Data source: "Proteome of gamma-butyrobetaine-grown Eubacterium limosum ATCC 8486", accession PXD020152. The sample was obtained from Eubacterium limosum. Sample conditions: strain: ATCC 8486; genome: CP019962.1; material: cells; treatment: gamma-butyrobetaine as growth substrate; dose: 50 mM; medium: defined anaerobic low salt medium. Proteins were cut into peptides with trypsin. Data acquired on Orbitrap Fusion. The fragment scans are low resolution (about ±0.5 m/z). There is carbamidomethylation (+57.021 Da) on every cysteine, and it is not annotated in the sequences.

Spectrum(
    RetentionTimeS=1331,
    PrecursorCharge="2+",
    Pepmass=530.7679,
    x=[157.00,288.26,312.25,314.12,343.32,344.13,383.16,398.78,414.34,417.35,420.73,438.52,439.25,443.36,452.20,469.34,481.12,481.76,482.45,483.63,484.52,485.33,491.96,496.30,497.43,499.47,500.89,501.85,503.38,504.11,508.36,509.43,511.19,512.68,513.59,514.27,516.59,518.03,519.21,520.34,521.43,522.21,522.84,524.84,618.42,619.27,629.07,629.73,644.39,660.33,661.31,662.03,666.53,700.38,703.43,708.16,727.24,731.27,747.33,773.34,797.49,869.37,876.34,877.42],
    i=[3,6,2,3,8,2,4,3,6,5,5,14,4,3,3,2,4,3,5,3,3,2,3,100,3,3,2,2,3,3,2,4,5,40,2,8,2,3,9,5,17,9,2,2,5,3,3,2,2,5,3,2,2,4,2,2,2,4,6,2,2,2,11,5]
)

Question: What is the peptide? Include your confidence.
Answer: ALEENSELR - confident

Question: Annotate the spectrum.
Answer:
| m/z | ion |
|---|---|
| 288.26 | y2 |
| 417.35 | y3 |
| 618.42 | y5 |
| 747.33 | y6 |
| 876.34 | y7 |
| 438.52 | y7^2+ |
| 314.12 | b3 |
| 443.36 | b4 |
| 773.34 | b7 |
| 521.43 | precursor-H2O^2+ |
| 619.27 | y5 isotope |
| 877.42 | y7 isotope |

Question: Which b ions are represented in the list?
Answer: b3, b4 and b7.

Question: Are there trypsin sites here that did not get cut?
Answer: None were missed.

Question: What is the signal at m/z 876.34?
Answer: It is y7 at m/z 876.34: the last 7 residues (EENSELR), charge 1+.

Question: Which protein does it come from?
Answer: DNA polymerase III subunit alpha (B2M23_14060, A0AAC9QVN2), residues 474 to 482; the same sequence is also encoded elsewhere (other genes: 2).